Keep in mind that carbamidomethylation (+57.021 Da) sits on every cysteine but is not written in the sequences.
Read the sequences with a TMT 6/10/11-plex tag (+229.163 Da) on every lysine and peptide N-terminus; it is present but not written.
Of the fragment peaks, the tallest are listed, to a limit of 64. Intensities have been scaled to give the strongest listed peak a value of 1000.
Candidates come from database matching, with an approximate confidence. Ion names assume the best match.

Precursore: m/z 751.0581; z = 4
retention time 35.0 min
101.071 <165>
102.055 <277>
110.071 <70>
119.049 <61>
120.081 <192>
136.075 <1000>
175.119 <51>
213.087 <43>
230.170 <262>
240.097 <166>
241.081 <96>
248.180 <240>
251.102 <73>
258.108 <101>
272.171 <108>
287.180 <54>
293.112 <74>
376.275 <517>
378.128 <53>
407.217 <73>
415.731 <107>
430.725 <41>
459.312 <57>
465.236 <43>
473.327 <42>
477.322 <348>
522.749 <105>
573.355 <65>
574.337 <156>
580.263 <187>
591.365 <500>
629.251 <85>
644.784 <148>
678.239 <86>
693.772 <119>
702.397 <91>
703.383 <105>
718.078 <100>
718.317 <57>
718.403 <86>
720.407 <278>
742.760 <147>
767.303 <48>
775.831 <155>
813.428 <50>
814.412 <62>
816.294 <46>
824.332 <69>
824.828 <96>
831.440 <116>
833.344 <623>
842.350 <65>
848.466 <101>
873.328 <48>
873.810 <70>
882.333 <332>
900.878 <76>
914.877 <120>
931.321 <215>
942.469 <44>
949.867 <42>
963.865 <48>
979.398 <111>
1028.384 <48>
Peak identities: y1 +K 376.275; y2 +T 477.322; y3 +N 591.365; y4 +E 720.407; y5 +Q 848.466; b8 2+ 678.239; b9 2+ +E 742.760; b10 2+ +F 816.294; b11 2+ +D 873.810; b12 2+ +D 931.321; y2-H2O 459.312; y3-H2O 573.355; y3-NH3 574.337; y3-H2O 2+ 287.180; y4-H2O 702.397; y4-NH3 703.383; y5-NH3 831.440; y5-H2O 2+ 415.731; b5-H3PO4 2+ 430.725; b8-H3PO4 2+ 629.251; b9-H3PO4 2+ 693.772; b10-H3PO4 2+ 767.303; b12-H3PO4 2+ 882.333; b13-H3PO4 2+ 963.865; b14-H3PO4 2+ 1028.384; internal EQ-H2O 240.097; internal EQ 258.108; internal YE 293.112; internal FDD 378.128; Imm-Q 101.071; Imm-E 102.055; Imm-F 120.081; Imm-Y 136.075; intact tag 230.170
Putative IDs:
* EREFS[Phospho]S[Phospho]DDEFDDYEQENTK (confidence 99%)
Elemental formula: C115[13C]8H181N27[15N]2O54P2
Calculated mass: 3000.1993 Da
Precursor error: +1.3 ppm
Explained intensity: 66%
Bond coverage: 10 of 18
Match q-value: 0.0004
Protein's organism: Danio rerio
Precursor neutral mass: 3000.203 Da

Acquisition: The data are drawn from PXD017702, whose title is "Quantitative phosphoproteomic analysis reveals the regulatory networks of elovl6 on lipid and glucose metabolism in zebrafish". Species of origin: Danio rerio. The proteins were cleaved with trypsin. Spectra from Q Exactive Plus, fragmentation method HCD.